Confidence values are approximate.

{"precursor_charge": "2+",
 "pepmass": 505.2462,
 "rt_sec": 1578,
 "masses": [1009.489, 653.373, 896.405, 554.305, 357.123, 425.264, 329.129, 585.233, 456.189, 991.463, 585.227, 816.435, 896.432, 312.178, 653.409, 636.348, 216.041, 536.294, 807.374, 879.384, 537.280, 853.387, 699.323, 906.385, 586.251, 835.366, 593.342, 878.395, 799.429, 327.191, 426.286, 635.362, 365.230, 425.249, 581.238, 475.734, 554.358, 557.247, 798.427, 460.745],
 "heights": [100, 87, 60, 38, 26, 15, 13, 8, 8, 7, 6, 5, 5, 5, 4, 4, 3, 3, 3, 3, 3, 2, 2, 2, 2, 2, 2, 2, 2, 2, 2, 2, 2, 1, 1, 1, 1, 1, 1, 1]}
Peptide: LY[+79.9663]VELHR
Confidence in the match: secure, 99%
Modifications: phosphorylation on Y2 | Formula: C43H69N12O14P | Precursor error: -1.5 ppm | Cleavages seen: 5 of 6 | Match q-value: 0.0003 | From protein: UBX domain-containing protein 1 (UBXN1, Q04323) | Protein positions: 241-247 | Order not shown by the fragments: H6-R7
Labelled peaks:
* 216.041 = immonium Y(ph)
* 312.178 = y2
* 327.191 = y5 2+
* 329.129 = a2
* 357.123 = b2
* 425.264 = y3
* 456.189 = b3
* 536.294 = y4-H2O
* 537.280 = y4-NH3
* 554.305 = y4
* 585.233 = b4
* 635.362 = y5-H2O
* 636.348 = y5-NH3
* 653.373 = y5
* 878.395 = y6-H2O
* 879.384 = y6-NH3
* 896.405 = y6
* 1009.489 = p

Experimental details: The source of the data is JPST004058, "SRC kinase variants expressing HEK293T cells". The sample is from Homo sapiens. Recorded for this sample: strain: HEK293T; material: cell lysate; extract: TiO2 phosphopeptide enrichment. For digestion, trypsin was used.